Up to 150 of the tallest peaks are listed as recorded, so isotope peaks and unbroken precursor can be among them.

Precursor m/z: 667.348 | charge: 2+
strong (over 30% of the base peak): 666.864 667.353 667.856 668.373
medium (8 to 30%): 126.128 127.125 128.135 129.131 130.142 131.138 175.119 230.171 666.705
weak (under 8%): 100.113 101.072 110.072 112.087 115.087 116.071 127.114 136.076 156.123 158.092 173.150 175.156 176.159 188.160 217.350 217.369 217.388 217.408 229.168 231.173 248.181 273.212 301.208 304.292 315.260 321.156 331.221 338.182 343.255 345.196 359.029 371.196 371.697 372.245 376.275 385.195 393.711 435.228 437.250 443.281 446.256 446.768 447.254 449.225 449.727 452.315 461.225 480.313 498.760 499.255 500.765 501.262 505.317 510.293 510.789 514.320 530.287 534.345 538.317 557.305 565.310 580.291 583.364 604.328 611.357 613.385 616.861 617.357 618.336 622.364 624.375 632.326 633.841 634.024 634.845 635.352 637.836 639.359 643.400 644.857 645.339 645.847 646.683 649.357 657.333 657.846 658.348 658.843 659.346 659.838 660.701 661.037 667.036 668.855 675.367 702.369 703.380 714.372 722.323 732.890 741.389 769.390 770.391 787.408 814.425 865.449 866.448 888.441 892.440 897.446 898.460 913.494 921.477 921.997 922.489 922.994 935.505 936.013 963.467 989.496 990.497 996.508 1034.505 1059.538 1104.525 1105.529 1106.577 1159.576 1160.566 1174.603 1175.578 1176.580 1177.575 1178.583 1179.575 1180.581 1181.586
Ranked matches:
* [+229.1629]-DTWHQVYR - high, 99%
Theoretical neutral mass: 1332.6778 Da
Explained intensity: 25%
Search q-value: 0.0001
Species: Rattus norvegicus
Neutral mass: 1332.681 Da
Residues whose order the peaks leave open: none
Peak identities: 175.119 is y1+ | 338.182 is y2+ | 437.250 is y3+ | 565.310 is y4+ | 702.369 is y5+ | 888.441 is y6+ | 989.496 is y7+ | 345.196 is b1+ | 632.326 is b3+ | 769.390 is b4+ | 385.195 is b4++ | 897.446 is b5+ | 449.225 is b5++ | 996.508 is b6+ | 498.760 is b6++ | 1159.576 is b7+ | 580.291 is b7++ | 158.092 is y1-NH3+ | 321.156 is y2-NH3+ | 604.328 is a3+ | 741.389 is a4+ | 658.348 is prec-H2O++ | 101.072 is immonium Q | 110.072 is immonium H | 112.087 is immonium R-NH3 | 136.076 is immonium Y | 230.171 is intact tag | 126.128 is tag reporter | 127.125 is tag reporter | 128.135 is tag reporter | 129.131 is tag reporter | 130.142 is tag reporter | 131.138 is tag reporter | 231.173 is intact tag 13C | 449.727 is b5++ 13C | 770.391 is b4+ 13C | 990.497 is y7+ 13C

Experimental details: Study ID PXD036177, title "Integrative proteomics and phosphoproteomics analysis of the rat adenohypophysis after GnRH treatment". Material from Rattus norvegicus was analysed. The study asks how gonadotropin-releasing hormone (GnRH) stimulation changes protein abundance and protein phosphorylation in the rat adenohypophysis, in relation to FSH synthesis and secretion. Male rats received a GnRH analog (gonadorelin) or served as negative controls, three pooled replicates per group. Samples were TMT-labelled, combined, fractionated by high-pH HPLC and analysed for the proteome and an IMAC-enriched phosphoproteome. Recorded for this sample: material: adenohypophysis; multiplexed conditions: negative control and GnRH (gonadorelin) treated. Enzyme: trypsin. These are HCD spectra acquired on Q Exactive HF.